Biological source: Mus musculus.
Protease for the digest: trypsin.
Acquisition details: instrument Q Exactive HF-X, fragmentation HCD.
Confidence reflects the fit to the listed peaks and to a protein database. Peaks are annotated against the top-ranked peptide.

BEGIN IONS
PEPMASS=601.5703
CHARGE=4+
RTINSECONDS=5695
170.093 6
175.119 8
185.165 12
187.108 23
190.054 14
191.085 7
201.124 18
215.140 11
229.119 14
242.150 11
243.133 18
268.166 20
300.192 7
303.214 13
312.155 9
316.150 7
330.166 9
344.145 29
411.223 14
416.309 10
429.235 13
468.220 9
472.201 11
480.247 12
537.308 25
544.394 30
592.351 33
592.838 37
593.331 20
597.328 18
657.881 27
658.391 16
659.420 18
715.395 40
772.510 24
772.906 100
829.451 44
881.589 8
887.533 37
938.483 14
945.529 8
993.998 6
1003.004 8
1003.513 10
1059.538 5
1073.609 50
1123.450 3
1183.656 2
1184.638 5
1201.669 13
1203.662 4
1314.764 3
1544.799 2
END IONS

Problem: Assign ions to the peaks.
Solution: 187.108 = b2, 201.124 = int ID-CO, 215.140 = int LE-CO, 229.119 = int ID, 242.150 = int LQ, 243.133 = int LE, 268.166 = b3-H2O, 300.192 = int SVL, 303.214 = y2, 312.155 = int LES-H2O, 330.166 = int LES, 344.145 = int IDD, 429.235 = int SVLE, 472.201 = int DDLQ, 537.308 = y8(2+), 544.394 = y4, 597.328 = b6-H2O, 657.881 = y10(2+), 659.420 = y5, 715.395 = y11(2+), 772.510 = y6, 772.906 = y12(2+), 829.451 = y13(2+), 887.533 = y7, 938.483 = y15(2+), 993.998 = y16-H2O(2+), 1003.004 = y16(2+), 1003.513 = y16(2+) 13C, 1059.538 = y17(2+), 1073.609 = y8, 1183.656 = y9-H2O, 1184.638 = y9-NH3, 1201.669 = y9, 1314.764 = y10, 1544.799 = y12

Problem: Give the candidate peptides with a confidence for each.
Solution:
1. VSVLESMIDDLQWDIDKIRK (prob. 99%)